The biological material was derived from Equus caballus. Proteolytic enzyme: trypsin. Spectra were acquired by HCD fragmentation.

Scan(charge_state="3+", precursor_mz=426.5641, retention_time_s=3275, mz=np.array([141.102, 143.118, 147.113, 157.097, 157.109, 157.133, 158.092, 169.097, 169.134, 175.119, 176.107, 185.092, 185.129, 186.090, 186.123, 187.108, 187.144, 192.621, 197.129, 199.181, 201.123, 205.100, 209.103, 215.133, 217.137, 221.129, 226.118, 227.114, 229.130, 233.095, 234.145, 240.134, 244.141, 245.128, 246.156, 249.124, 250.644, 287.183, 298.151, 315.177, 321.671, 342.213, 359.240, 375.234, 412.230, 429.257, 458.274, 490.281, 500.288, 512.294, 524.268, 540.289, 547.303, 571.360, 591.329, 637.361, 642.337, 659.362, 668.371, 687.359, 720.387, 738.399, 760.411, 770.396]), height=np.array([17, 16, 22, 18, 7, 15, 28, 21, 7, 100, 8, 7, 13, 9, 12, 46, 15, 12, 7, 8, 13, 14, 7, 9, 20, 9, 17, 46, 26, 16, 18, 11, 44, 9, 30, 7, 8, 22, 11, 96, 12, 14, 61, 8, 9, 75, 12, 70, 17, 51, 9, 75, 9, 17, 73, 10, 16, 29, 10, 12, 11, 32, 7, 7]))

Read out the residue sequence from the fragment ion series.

The precursor, m/z 426.5641 with charge state 3+, has neutral mass 1276.670 Da.

Take water plus a proton (19.018) as the start and read the y series from the C-terminus:
y1 175.119: +156.101 = R
y2 246.156: +71.037 = A
y3 359.240: +113.084 = L/I
y4 490.281: +131.041 = M
y5 591.329: +101.048 = T
y6 738.399: +147.070 = F
The whole peptide (MH+) lies 539.28 above the last y ion, matching residues left unassigned

From the N-terminus, the b series, with one proton (1.007) as its origin:
b2 244.141: +243.134 = a gap, perhaps D + K, or R + S
b3 315.177: +71.036 = A
b4 412.230: +97.053 = P
b5 540.289: +128.059 = Q
b6 687.359: +147.070 = F

Together the steps give <243.134>APQFTMLAR, with each open stretch written as its mass. Mass does not tell L from I, so L stands for either.

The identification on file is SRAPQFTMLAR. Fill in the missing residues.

SR weighs 243.133, for the gap of 243.134.
The peptide's calculated mass is 1276.671 Da.

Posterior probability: 0.99
Fragment annotation: 175.12 [y1]; 315.18 [b3]; 540.29 [b5]; 591.33 [y5]; 490.28 [y4]; 359.24 [y3]; 512.29 [a5]; 227.11 [b2-17]; 244.14 [b2]; 738.40 [y6]; 246.16 [y2]; 659.36 [a6]; 158.09 [b3(2+)]; 229.13 [y2-17]; 287.18 [a3]; 169.10 [internal AP]; 141.10 [internal AP-28]; 226.12 [internal PQ]; 233.10 [internal TM]; 157.13 [internal LA-28]; 342.21 [y3-17]; 205.10 [internal TM-28]; 185.13 [internal LA]; 687.36 [b6]; 720.39 [y6-18]; 298.15 [b3-17]; 221.13 [internal FT-28]; 412.23 [b4]; 770.40 [b7-18]; 157.11 [y1-18]; 249.12 [internal FT]